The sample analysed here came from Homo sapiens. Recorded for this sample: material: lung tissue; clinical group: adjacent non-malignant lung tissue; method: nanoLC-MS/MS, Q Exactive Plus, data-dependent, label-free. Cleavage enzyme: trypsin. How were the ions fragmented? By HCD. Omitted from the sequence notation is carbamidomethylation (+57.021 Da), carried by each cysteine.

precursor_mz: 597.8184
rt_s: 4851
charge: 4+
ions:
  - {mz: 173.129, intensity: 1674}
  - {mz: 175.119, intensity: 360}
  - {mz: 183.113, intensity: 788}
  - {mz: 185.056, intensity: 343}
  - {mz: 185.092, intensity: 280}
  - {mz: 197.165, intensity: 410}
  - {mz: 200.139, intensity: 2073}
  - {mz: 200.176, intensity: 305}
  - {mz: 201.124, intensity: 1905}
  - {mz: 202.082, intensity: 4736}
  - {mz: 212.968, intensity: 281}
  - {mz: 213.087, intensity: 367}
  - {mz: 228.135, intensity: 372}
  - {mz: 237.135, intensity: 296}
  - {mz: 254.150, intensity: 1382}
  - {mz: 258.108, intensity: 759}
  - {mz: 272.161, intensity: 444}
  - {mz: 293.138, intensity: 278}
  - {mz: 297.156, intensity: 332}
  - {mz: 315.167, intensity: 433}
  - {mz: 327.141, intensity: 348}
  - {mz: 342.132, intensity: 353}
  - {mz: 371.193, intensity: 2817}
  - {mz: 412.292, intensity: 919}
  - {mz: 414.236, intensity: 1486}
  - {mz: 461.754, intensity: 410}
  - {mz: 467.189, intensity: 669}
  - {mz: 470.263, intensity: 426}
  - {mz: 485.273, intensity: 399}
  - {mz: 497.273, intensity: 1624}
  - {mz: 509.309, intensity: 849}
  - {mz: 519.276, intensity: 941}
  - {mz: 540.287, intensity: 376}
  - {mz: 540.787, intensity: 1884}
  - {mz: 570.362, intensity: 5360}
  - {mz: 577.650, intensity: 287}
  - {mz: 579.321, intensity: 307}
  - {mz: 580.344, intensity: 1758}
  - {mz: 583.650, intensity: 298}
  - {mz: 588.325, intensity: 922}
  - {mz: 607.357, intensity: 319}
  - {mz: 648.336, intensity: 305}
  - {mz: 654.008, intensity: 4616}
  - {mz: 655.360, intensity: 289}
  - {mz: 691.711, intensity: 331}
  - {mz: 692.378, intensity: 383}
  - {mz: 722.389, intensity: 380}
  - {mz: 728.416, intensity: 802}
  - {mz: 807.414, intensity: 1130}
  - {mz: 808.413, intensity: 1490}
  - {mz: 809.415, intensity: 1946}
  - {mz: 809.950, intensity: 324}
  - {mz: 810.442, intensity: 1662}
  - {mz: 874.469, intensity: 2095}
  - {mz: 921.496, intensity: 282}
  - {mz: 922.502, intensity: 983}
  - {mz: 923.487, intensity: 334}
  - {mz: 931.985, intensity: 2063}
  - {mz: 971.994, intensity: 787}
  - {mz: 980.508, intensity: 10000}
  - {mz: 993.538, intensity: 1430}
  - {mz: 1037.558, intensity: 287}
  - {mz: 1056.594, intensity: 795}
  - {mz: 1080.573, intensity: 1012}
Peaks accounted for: y1 +R = 175.119 | y4 +QYL = 579.321 | y11^2+ = 728.416 | y12^2+ +Y = 809.950 | y13^2+ +E = 874.469 | y14^2+ +D = 931.985 | y15^2+ +P = 980.508 | y15^3+ = 654.008 | b2 +IS = 201.124 | b3 +N = 315.167 | y15-NH3^2+ = 971.994 | b2-H2O = 183.113 | b3-H2O = 297.156 | a2 = 173.129 | int. PDE = 342.132
Candidate sequences: {"ISNIPDEYFKRFNALQYLR picked at isotope +1": "fairly high, 90%"}
Modifications: none
Monoisotopic mass: 2386.2434 Da
Matched intensity: 36%
Backbone bonds with an ion: 9 of 18
From protein: Lumican (LUM, P51884)
Taxon: Homo sapiens
Precursor neutral mass: 2387.244 Da (M+1 peak)
Order taken from the database: I1-S2, F9-L15, Q16-L18